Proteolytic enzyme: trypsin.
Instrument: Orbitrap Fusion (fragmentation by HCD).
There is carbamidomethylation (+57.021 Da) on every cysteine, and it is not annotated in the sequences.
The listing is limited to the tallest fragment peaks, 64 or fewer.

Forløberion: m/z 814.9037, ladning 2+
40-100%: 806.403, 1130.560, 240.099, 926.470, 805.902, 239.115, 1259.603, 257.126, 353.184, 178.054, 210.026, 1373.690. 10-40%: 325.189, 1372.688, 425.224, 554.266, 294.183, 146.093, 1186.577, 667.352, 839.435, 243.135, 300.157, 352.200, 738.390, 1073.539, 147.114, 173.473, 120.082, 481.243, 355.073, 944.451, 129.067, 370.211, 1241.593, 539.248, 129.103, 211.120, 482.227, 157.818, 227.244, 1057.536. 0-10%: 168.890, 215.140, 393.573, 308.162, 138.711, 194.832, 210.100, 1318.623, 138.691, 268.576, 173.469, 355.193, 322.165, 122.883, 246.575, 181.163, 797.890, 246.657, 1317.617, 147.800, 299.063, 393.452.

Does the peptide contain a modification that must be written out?
No modification to report.

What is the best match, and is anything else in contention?
QQIEGFSTALEMFK, 99%

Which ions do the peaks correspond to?
  147.11 y1
  294.18 y2
  425.22 y3
  554.27 y4
  667.35 y5
  738.39 y6
  839.44 y7
  926.47 y8
  1073.54 y9
  1130.56 y10
  1259.60 y11
  1372.69 y12
  257.13 b2
  370.21 b3
  129.10 y1-H2O
  1241.59 y11-H2O
  239.12 b2-H2O
  240.10 b2-NH3
  352.20 b3-H2O
  353.18 b3-NH3
  481.24 b4-H2O
  482.23 b4-NH3
  539.25 b5-NH3
  944.45 b9-H2O
  1057.54 b10-H2O
  1186.58 b11-H2O
  1317.62 b12-H2O
  805.90 precursor-H2O++
  215.14 internal IE-CO
  243.14 internal IE
  300.16 internal IEG
  120.08 Imm-F
  806.40 precursor-H2O++ iso1
  1318.62 b12-H2O iso1
  1373.69 y12 iso1

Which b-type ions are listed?
b2 and b3.

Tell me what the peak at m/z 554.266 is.
Ion y4 is the peak at m/z 554.266: the last 4 residues (EMFK), charge 1+.

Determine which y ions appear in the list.
y1, y2, y3, y4, y5, y6, y7, y8, y9, y10, y11 and y12.